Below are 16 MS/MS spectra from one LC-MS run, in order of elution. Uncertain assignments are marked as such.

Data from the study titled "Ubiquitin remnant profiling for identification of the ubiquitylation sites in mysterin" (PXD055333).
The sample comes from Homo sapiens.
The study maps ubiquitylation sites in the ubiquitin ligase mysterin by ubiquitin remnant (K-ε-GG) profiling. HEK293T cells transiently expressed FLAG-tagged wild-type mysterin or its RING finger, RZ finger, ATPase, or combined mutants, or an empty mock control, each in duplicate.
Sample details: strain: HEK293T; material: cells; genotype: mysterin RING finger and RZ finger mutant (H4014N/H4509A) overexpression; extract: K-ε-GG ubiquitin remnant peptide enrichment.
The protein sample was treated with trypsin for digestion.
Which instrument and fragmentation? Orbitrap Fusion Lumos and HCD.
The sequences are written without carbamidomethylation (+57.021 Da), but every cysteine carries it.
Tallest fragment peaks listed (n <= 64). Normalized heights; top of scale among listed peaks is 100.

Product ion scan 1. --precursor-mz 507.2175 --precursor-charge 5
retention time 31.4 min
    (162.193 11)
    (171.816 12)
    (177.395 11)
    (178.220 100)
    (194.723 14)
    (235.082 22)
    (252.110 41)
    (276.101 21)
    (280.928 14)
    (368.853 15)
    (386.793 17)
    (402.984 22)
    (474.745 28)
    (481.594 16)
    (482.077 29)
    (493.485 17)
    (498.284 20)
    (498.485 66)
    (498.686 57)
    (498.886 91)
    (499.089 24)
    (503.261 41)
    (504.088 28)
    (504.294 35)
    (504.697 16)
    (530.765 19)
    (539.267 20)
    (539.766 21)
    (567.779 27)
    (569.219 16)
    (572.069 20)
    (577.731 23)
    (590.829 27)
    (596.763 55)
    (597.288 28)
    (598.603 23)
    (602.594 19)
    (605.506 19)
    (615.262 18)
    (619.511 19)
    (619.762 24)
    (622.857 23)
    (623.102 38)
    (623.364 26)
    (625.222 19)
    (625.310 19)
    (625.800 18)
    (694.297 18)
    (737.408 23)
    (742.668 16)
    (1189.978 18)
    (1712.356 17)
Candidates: {"NHSGNDERDEEDEERESK[GG]SR": "high"}
PTMs: a diglycine remnant of ubiquitin on K18
Matched intensity: 16%
Peak identities:
y7 2+ 503.26
b2 252.11
y3 504.29
y8 2+ 567.78
b10 2+ 577.73
b2-NH3 235.08
b9-NH3 2+ 504.70
b10-NH3 2+ 569.22

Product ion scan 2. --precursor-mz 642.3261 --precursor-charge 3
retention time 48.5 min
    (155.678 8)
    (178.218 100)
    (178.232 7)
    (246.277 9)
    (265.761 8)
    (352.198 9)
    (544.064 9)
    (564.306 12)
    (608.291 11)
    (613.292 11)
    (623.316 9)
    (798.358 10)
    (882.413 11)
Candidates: {"THLTEDTPK[GG]VNADIEK": "low"}
Peak identities:
y9 2+ 564.31
b7 798.36
b3 352.20

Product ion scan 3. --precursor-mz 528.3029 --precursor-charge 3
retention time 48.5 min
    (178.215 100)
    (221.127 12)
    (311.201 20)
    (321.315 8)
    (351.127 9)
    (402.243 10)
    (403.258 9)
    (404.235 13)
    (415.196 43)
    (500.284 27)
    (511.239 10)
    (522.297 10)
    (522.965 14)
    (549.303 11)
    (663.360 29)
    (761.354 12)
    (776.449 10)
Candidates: {"RK[GG]HLGTLNFGGIR": "high"}
PTMs: a diglycine remnant of ubiquitin on K2
Matched intensity: 21%
Peak identities:
y6 663.36
b6 2+ 404.24
parent-H2O 3+ 522.30
y4 402.24
y7 776.45

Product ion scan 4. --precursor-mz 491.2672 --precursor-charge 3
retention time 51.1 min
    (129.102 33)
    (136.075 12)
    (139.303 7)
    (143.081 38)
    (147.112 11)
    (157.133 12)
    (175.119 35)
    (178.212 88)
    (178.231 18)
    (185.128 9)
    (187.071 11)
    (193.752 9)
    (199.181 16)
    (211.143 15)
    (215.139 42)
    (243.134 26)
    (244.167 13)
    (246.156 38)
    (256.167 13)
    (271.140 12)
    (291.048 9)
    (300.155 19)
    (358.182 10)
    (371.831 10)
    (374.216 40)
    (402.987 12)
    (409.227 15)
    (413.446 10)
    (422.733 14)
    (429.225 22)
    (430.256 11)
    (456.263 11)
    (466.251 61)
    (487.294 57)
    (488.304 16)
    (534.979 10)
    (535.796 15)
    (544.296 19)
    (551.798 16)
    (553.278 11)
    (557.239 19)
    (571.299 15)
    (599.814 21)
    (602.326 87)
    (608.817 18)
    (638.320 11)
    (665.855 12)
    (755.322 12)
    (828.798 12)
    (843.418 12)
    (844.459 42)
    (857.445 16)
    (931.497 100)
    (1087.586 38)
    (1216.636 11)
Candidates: {"AALEGVSK[GG]DLQAR": "very high"}
PTMs: a diglycine remnant of ubiquitin on K8
Matched intensity: 59%
Peak identities:
y7 931.50
y5 602.33
y7 2+ 466.25
y4 487.29
internal LE-CO 215.14
y6 844.46
y3 374.22
y9 1087.59
y2 246.16
b2 143.08
y1 175.12
internal LE 243.13
y10-H2O 2+ 599.81
y9 2+ 544.30
internal LEG 300.16
y10 2+ 608.82
y6 2+ 422.73
b3 256.17
internal AL-CO 157.13
y10 1216.64
internal EG 187.07
internal AL 185.13

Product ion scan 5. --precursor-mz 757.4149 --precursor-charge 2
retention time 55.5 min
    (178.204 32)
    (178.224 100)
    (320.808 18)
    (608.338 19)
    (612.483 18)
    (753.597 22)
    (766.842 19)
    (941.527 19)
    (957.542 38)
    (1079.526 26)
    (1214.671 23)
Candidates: {"ADLSGITK[GG]EQPLK": "low", "ADLSGITKEQPLK[GG]": "very low"}
Same sequence; the site is what is uncertain.
Peak identities for the first candidate:
y7 957.54
y10 1214.67

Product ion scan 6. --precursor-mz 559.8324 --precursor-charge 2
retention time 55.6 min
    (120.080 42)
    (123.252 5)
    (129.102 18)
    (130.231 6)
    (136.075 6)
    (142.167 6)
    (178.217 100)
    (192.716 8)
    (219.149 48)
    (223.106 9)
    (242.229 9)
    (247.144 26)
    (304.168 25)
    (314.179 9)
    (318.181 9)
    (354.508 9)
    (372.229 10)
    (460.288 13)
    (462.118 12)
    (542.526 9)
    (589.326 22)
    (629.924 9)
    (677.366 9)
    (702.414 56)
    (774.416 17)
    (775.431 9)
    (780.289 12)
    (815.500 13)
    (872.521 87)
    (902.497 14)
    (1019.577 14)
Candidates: {"VFGILEK[GG]AK": "high"}
PTMs: a diglycine remnant of ubiquitin on K7
Matched intensity: 56%
Peak identities:
y7 872.52
y5 702.41
a2 219.15
F immonium 120.08
b2 247.14
b3 304.17
y4 589.33
y1-H2O 129.10
y3 460.29
y6 815.50
internal FGI 318.18

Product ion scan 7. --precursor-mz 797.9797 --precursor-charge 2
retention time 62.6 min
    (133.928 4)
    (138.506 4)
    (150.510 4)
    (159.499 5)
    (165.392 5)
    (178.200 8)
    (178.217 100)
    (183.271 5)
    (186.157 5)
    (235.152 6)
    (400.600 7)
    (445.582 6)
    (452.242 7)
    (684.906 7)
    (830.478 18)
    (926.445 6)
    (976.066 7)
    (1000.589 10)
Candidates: {"LLPTVAGIPASK[GG]VSK": "low", "LLPTVAGIPASKVSK[GG]": "very low"}
Same sequence; the site is what is uncertain.
Peak identities for the first candidate:
y7 830.48
y9 1000.59
y13 2+ 684.91

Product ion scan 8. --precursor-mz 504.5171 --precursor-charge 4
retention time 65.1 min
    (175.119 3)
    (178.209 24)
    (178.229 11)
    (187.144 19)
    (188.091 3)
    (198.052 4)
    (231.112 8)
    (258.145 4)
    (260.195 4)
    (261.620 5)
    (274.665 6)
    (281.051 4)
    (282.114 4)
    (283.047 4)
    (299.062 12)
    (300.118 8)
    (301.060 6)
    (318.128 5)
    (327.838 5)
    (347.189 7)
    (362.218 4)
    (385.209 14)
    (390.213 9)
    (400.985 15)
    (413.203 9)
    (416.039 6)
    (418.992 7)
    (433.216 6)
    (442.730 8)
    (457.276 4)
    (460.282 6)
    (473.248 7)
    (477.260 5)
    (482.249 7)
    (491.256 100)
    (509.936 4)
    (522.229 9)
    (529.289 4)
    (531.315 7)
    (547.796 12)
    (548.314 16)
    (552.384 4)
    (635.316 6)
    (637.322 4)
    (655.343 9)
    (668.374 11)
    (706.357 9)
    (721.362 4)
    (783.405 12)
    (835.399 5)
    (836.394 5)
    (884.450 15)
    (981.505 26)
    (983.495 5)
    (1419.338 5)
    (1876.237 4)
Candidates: {"ESTIK[GG]FTLPTDHALAEK": "very high"}
PTMs: a diglycine remnant of ubiquitin on K5
Matched intensity: 56%
Peak identities:
y9 2+ 491.26
y9 981.51
y8 884.45
internal ALAE 385.21
y10 2+ 547.80
y7 783.41
y6 668.37
internal K[GG]F 390.21
b4-H2O 413.20
b5-H2O 655.34
internal PTDHA 522.23
y8 2+ 442.73
b3-H2O 300.12
y9-H2O 2+ 482.25
y5 531.32
y3 347.19
y4 460.28
internal PTDHAL 635.32
y9 3+ 327.84
b3 318.13
internal K[GG]F-CO 362.22
y2-H2O 258.15
internal TIK[GG] 457.28

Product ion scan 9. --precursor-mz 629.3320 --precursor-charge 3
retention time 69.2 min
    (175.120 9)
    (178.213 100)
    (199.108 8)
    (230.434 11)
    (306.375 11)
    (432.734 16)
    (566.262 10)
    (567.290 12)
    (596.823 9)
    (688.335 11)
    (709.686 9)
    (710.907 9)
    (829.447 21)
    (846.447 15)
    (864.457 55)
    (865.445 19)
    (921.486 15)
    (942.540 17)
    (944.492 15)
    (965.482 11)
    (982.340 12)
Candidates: {"K[GG]VPSFTFTPTVTYQR": "high"}
PTMs: a diglycine remnant of ubiquitin on K1
Matched intensity: 31%
Peak identities:
y7 864.46
y7 2+ 432.73
b7 921.49
y7-H2O 846.45
y4 567.29
y1 175.12

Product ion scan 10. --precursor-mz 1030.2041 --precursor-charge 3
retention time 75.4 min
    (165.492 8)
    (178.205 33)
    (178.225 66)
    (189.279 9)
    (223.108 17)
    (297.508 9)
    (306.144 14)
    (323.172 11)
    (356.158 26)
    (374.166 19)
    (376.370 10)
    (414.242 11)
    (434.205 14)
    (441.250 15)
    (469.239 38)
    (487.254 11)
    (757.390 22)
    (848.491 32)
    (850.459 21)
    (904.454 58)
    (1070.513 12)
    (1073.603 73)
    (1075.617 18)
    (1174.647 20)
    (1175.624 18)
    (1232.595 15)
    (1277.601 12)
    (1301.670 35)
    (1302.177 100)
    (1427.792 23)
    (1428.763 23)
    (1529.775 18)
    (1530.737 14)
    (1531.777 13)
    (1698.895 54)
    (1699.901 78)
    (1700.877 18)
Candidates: {"GTQSLPTASASK[GG]FPSSGPVTPQPTALTFAK": "low"}
Peak identities:
y25 2+ iso1 1302.18
y17 iso1 1699.90
y10 1073.60
y17 1698.90
b5-H2O 469.24
y25 2+ 1301.67
y8 848.49
b4-H2O 356.16
y14 1427.79
y11 1174.65
b4 374.17
b5 487.25
internal PQP 323.17

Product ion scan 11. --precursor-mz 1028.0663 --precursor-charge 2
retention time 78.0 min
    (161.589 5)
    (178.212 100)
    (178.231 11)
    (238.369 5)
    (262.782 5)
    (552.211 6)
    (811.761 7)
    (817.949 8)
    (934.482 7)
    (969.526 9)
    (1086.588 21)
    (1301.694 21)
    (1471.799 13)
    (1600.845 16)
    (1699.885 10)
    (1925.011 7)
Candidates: {"K[GG]IVEGISQPIWLVSDTR": "high"}
PTMs: a diglycine remnant of ubiquitin on K1
Matched intensity: 36%
Peak identities:
y11 1301.69
y9 1086.59
y14 1600.85
y13 1471.80
y15 1699.89
b8 969.53

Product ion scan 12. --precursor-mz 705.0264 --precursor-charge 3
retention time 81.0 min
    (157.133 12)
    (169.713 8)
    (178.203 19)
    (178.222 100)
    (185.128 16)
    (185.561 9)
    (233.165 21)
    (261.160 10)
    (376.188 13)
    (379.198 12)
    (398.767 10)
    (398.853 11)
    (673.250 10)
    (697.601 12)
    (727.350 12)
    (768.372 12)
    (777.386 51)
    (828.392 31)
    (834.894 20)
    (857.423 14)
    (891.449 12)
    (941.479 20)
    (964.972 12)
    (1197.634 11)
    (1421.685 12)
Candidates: {"LAFLDPDTGK[GG]LTGGSFTMK": "high"}
PTMs: a diglycine remnant of ubiquitin on K10
Matched intensity: 54%
Peak identities:
y14 2+ 777.39
y8 828.39
internal FL-CO 233.17
y9 941.48
y15 2+ 834.89
b2 185.13
internal FLD 376.19
y17 2+ 964.97
y14-H2O 2+ 768.37
y7 727.35
y16 2+ 891.45
y3 379.20
a2 157.13
internal FL 261.16

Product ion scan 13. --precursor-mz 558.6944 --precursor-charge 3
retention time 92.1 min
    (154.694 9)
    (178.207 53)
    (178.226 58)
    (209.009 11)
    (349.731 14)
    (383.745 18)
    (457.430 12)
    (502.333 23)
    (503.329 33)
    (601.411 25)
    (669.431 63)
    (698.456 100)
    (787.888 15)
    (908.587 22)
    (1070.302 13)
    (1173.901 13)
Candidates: {"K[GG]LLSLPPLPVITLR": "high"}
PTMs: a diglycine remnant of ubiquitin on K1
Matched intensity: 62%
Peak identities:
y6 698.46
b5 669.43
y9 2+ 503.33
y5 601.41
y4 502.33
y8 908.59
b6 2+ 383.75
y6 2+ 349.73

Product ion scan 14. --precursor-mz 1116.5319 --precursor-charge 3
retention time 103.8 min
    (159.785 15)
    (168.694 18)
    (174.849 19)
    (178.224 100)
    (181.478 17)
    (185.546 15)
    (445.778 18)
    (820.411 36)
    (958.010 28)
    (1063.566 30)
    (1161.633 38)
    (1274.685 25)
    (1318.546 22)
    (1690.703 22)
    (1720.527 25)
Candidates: {"[Acetyl]-MEPNDSTSTAVEEPDSLEVLVK[GG]TLDSQTR": "low"}
Peak identities:
y9 1161.63
y7 820.41
y16 2+ 958.01
y10 1274.69

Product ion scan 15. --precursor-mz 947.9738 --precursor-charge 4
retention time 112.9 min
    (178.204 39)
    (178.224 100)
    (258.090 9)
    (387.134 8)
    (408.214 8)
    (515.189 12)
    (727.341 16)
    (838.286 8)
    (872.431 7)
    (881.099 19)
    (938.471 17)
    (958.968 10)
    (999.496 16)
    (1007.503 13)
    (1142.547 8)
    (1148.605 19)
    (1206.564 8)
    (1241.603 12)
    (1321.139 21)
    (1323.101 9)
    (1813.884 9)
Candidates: {"YLLQYQEPIPCEQLVTALCDIK[GG]QAYTQFGGK": "low"}
Peak identities:
y22 2+ 1321.14
y22 3+ 881.10
b9 1148.61
b7 938.47
internal PCEQLV 727.34
y9 999.50
y17 2+ 1007.50
internal PCEQ 515.19
y10 1241.60
y15 1813.88
internal PCE 387.13

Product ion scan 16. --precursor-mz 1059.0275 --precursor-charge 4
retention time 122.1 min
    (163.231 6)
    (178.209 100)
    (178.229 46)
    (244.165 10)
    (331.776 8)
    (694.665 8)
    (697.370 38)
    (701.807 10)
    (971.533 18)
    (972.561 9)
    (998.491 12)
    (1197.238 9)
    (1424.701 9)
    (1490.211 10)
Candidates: {"HFADLLPGFLQAVNDSCYQNDDSVLK[GG]SLVEIADTVPK": "low"}
Peak identities:
b6 697.37
y9 971.53
b9 998.49
y2 244.17